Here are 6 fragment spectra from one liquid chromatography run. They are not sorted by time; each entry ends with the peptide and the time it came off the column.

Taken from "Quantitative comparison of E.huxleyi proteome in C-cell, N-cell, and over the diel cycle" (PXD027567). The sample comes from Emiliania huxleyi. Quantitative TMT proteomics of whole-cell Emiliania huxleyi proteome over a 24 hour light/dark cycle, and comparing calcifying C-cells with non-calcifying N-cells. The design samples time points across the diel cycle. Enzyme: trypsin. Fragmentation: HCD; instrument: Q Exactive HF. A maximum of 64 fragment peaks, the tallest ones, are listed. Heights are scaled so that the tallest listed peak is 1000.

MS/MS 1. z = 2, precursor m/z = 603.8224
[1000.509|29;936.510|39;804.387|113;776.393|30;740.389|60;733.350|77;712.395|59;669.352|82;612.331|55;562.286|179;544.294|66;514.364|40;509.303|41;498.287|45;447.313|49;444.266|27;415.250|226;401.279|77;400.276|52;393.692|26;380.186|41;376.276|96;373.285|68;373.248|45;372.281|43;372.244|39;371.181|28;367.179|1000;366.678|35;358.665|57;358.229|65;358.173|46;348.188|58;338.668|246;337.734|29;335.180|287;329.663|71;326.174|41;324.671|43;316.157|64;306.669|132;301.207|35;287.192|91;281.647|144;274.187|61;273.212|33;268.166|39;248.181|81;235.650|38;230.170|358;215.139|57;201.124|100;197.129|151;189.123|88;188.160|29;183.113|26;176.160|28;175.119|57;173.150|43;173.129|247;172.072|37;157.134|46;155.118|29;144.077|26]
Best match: [TMT6plex]-GAGM[Oxidation]NGALTVA [confident, 99%]
Interpreted peaks:
189.123	y2 +VA
287.192	b1 +[TMT6plex]-G
358.229	b2 +A
415.250	b3 +G
562.286	b4 +M[Oxidation]
733.350	b6 +NG
804.387	b7 +A
498.287	b4-CH4SO
612.331	b5-CH4SO
669.352	b6-CH4SO
740.389	b7-CH4SO
1000.509	b9-H2O
776.393	a7
230.170	intact tag
Eluted at 69.3 min

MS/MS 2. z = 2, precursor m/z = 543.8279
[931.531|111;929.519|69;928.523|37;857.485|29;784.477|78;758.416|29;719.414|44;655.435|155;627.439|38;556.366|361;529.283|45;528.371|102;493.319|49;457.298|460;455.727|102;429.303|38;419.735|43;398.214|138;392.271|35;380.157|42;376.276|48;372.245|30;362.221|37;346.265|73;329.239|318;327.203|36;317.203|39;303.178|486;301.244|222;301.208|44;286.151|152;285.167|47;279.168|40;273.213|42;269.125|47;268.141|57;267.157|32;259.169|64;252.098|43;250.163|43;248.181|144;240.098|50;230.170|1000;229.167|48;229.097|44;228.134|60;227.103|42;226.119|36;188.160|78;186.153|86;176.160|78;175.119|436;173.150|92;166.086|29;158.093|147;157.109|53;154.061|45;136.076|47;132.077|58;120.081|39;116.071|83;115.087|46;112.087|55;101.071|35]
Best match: [TMT6plex]-VQVVEQR [confident, 99%]
Interpreted peaks:
175.119	y1 +R
303.178	y2 +Q
758.416	y6
329.239	b1 +[TMT6plex]-V
457.298	b2 +Q
556.366	b3 +V
655.435	b4 +V
784.477	b5 +E
157.109	y1-H2O
158.093	y1-NH3
285.167	y2-H2O
286.151	y2-NH3
301.244	a1
429.303	a2
528.371	a3
627.439	a4
228.134	int QV
327.203	int QVV
101.071	immonium Q
112.087	immonium R-NH3
230.170	intact tag
Eluted at 34.9 min

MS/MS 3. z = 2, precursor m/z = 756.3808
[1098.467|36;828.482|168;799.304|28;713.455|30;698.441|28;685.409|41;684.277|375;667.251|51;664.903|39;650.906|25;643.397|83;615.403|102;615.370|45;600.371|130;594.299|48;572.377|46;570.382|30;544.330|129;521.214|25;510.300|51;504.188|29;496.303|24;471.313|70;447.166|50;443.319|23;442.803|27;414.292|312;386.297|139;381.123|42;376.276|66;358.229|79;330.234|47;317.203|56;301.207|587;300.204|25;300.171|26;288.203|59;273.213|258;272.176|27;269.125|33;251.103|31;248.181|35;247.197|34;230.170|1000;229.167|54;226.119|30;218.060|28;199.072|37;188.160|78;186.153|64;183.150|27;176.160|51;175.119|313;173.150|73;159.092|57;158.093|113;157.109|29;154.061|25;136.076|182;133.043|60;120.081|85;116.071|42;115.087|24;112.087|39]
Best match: [TMT6plex]-AIWLDYGC[Carbamidomethyl]ER [confident, 99%]
Interpreted peaks:
175.119	y1 +R
521.214	y4 +GC[Carbamidomethyl]E
684.277	y5 +Y
799.304	y6 +D
1098.467	y8 +WL
301.207	b1 +[TMT6plex]-A
414.292	b2 +I
600.371	b3 +W
713.455	b4 +L
828.482	b5 +D
157.109	y1-H2O
158.093	y1-NH3
447.166	y3-NH3
504.188	y4-NH3
667.251	y5-NH3
273.213	a1
386.297	a2
572.377	a3
218.060	int GC[Carbamidomethyl]
272.176	int IW-CO
300.171	int IW
381.123	int YGC[Carbamidomethyl]
112.087	immonium R-NH3
133.043	immonium C(cam)
136.076	immonium Y
159.092	immonium W
230.170	intact tag
Eluted at 154.6 min

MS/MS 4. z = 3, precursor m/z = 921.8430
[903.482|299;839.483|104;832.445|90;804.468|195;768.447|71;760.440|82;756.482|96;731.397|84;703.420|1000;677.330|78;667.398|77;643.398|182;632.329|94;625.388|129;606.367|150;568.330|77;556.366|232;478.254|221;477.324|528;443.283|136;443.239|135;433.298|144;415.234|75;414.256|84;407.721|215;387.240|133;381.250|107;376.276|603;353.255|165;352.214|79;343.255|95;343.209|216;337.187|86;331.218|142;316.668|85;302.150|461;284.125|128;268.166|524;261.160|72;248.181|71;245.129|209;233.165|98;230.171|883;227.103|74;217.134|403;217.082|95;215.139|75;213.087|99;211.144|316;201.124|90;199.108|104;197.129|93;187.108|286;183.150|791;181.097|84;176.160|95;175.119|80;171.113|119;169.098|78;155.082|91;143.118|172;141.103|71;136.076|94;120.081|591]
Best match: [TMT6plex]-TM[Oxidation]PGVTAPFGLFDPLGLTPETK[TMT6plex] [confident, 99%]
Interpreted peaks:
376.276	y1 +K[TMT6plex]
477.324	y2 +T
606.367	y3 +E
703.420	y4 +P
352.214	y4++
804.468	y5 +T
331.218	b1 +[TMT6plex]-T
478.254	b2 +M[Oxidation]
632.329	b4 +PG
731.397	b5 +V
832.445	b6 +T
903.482	b7 +A
343.209	y4-H2O++
414.256	b2-CH4SO
568.330	b4-CH4SO
667.398	b5-CH4SO
768.447	b6-CH4SO
839.483	b7-CH4SO
268.166	int PLG
302.150	int PFG
381.250	int PLGL
415.234	int PFGL
677.330	int PFGLFD
120.081	immonium F
230.171	intact tag
Eluted at 235.4 min

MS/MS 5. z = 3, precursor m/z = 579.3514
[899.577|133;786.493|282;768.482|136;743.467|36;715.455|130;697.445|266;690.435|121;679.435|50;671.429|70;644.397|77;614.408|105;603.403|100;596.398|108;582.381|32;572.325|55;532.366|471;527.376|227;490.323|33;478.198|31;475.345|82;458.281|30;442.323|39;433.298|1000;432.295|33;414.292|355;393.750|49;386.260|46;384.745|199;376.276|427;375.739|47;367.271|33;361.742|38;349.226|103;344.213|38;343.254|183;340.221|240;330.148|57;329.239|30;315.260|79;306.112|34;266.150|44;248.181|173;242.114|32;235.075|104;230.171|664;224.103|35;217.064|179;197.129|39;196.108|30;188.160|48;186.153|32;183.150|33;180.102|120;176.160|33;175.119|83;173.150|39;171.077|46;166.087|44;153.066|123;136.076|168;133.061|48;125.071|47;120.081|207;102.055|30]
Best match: [TMT6plex]-LAISTALM[Oxidation]SAVGK[TMT6plex] [confident, 99%]
Interpreted peaks:
376.276	y1 +K[TMT6plex]
433.298	y2 +G
532.366	y3 +V
603.403	y4 +A
690.435	y5 +S
343.254	b1 +[TMT6plex]-L
414.292	b2 +A
527.376	b3 +I
614.408	b4 +S
715.455	b5 +T
786.493	b6 +A
899.577	b7 +L
596.398	b4-H2O
697.445	b5-H2O
768.482	b6-H2O
315.260	a1
217.064	int M[Oxidation]S-H2O
235.075	int M[Oxidation]S
306.112	int M[Oxidation]SA
230.171	intact tag
Eluted at 190.4 min

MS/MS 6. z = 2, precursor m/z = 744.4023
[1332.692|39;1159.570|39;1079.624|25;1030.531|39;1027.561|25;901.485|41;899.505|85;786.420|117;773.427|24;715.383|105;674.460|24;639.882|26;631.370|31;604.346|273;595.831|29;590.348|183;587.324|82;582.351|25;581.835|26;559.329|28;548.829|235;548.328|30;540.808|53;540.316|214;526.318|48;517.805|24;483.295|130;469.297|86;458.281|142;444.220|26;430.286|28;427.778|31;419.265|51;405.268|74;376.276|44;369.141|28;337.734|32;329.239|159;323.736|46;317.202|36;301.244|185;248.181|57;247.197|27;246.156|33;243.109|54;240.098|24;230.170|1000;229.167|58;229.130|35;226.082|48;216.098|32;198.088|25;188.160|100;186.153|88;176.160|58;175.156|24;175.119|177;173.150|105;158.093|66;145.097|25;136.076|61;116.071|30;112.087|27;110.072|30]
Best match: [TMT6plex]-VEEQALQNTAR [fairly confident, 90%]
Interpreted peaks:
175.119	y1 +R
246.156	y2 +A
773.427	y7
901.485	y8 +Q
1030.531	y9 +E
1159.570	y10 +E
329.239	b1 +[TMT6plex]-V
458.281	b2 +E
587.324	b3 +E
715.383	b4 +Q
786.420	b5 +A
899.505	b6 +L
1027.561	b7 +Q
158.093	y1-NH3
229.130	y2-NH3
444.220	y4-NH3
301.244	a1
430.286	a2
559.329	a3
112.087	immonium R-NH3
230.170	intact tag
Eluted at 52.8 min